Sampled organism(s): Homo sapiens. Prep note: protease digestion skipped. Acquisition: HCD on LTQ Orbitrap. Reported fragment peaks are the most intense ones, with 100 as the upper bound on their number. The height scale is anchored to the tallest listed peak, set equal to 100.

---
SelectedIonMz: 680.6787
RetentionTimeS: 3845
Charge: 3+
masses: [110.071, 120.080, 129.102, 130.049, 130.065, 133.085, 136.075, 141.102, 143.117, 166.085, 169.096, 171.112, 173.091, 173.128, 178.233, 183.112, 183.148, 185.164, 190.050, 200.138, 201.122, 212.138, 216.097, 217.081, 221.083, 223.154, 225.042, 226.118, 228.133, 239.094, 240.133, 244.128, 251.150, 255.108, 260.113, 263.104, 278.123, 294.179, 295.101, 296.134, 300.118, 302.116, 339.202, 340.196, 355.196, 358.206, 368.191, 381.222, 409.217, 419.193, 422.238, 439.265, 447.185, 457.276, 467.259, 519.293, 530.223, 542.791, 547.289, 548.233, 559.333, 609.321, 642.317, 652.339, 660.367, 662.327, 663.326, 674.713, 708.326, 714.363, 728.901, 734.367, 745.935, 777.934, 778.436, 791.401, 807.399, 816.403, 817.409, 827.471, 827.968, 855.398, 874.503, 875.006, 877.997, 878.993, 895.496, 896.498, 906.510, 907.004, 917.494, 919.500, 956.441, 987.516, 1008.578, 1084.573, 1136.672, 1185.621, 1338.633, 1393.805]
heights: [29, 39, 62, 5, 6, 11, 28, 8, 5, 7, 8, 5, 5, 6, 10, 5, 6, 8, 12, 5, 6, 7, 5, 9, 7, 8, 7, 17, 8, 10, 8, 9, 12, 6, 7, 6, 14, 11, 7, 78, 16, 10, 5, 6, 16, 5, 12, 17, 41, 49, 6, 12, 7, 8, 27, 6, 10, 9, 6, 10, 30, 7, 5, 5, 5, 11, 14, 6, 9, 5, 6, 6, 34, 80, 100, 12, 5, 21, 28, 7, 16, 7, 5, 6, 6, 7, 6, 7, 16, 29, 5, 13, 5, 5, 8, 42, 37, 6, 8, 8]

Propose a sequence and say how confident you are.
ASHLPSDFTPAVHASLDKF (99%)

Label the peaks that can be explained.
110.071,H immonium
120.080,F immonium
166.085,y1
278.123,b3-H2O
294.179,y2
296.134,b3
300.118,internal PSD
381.222,a4
409.217,b4
419.193,b8-H2O++
447.185,internal PSDF
542.791,y10++
548.233,internal PSDFT
609.321,y5
663.326,y6-NH3
708.326,b7
807.399,b16-H2O++
816.403,b16++
817.409,y7
855.398,b8
956.441,b9
987.516,y9
1084.573,y10
1185.621,y11

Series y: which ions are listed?
y1, y2, y5, y7, y9, y10 and y11.

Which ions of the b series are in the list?
b3, b4, b7, b8, b9 and b16.

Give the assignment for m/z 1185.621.
Ion y11 is the peak at m/z 1185.621: the last 11 residues (TPAVHASLDKF), charge 1+.

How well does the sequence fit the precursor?
The deviation from the calculated m/z of 680.6777 is +1.5 ppm.